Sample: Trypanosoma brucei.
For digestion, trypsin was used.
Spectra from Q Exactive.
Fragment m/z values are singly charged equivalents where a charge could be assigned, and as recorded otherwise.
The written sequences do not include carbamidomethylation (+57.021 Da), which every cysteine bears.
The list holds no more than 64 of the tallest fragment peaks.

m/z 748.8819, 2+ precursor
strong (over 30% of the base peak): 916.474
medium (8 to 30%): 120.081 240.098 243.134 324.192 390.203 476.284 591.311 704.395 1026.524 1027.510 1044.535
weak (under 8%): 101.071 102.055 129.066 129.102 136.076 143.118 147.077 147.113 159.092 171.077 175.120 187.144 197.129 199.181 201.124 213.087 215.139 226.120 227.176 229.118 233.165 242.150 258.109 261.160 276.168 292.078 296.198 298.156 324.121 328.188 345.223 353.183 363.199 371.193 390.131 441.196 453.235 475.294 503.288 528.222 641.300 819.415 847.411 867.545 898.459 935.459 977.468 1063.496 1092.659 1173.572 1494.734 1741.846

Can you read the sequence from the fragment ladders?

For precursor m/z 748.8819 and charge 2+: neutral mass 1495.749 Da.

y ladder (C-terminus first), start = water + proton (19.018):
y1 175.120: +156.102 = R
y2 276.168: +101.048 = T
y3 363.199: +87.031 = S
y4 476.284: +113.085 = L/I
y5 591.311: +115.027 = D
y6 704.395: +113.084 = L/I
y7 819.415: +115.020 = D
y8 916.474: +97.059 = P
y9 1044.535: +128.061 = Q
y10 1173.572: +129.037 = E
End of the y ladder to MH+: 323.18 = a gap, left open

b ladder, read from the N-terminal end, beginning with a proton (1.007):
b 324.192: +323.185 = a gap, left open
b 453.235: +129.043 = E

Combined: <gap 323.185>EQPDLDLSTR. These steps give only the mass of each gap. I and L are not distinguished.

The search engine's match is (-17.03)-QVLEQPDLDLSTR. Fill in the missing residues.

323.185 = (-17.03)-QVL (calculated 323.185)
Whole peptide: calculated 1495.752 Da, measured 1495.749.

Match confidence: almost certain, 99%
Labelled peaks: 175.120 -> y(1); 276.168 -> y(2); 363.199 -> y(3); 476.284 -> y(4); 591.311 -> y(5); 704.395 -> y(6); 819.415 -> y(7); 916.474 -> y(8); 1044.535 -> y(9); 1173.572 -> y(10); 324.192 -> b(3); 453.235 -> b(4); 898.459 -> y(8)-H2O; 1026.524 -> y(9)-H2O; 1027.510 -> y(9)-NH3; 296.198 -> a(3); 201.124 -> int LS; 213.087 -> int PD; 215.139 -> int LE-CO; 226.120 -> int QP; 229.118 -> int DL; 240.098 -> int EQ-H2O; 243.134 -> int LE; 258.109 -> int EQ; 353.183 -> int LEQ-H2O; 371.193 -> int LEQ; 441.196 -> int PDLD; 101.071 -> imm. Q; 102.055 -> imm. E